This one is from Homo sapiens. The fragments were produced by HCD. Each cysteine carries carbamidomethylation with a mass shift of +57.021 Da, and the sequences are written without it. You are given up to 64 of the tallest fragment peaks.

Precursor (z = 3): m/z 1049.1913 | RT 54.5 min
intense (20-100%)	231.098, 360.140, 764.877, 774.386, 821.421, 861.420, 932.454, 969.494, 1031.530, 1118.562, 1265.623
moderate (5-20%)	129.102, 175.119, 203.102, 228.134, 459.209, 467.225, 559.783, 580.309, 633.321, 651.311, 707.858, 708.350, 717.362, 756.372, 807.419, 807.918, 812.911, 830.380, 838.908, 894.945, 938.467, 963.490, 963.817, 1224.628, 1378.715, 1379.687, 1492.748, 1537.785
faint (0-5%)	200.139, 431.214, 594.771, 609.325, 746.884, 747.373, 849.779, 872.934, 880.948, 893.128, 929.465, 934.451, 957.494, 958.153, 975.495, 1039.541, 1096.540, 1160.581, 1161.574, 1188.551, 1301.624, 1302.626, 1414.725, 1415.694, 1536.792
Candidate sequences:
  (-17.03)-QKTEEVKQDKDDIINIFSVASGHLYER [0.90]
PTMs: cyclisation to pyroglutamate on the N-terminus
Formula: C138H217N37O47
Theoretical neutral mass: 3144.5728 Da
Bonds covered: 16 of 26
Protein: UDP-glucose:glycoprotein glucosyltransferase 1 (UGGT1, Q9NYU2)
Taxon: Homo sapiens
Precursor neutral mass: 3144.552 Da
Residues whose order the peaks leave open: Q1-K2, T3-V6, D9-I14, Y25-E26
Peak annotations: 175.12: y1, 200.14: internal IN-CO, 203.10: internal TE-CO, 228.13: internal IN, 231.10: internal TE, 360.14: internal TEE, 431.21: y7++, 459.21: internal TEEV, 467.23: y3, 559.78: y10++, 580.31: y4, 633.32: y11++, 717.36: y5, 746.88: y13++, 756.37: y6-H2O, 774.39: y6, 861.42: y7, 932.45: y8, 969.49: y25+++, 1031.53: y9, 1096.54: y19++, 1118.56: y10, 1160.58: y20++, 1224.63: y21++, 1265.62: y11, 1378.72: y12, 1492.75: y13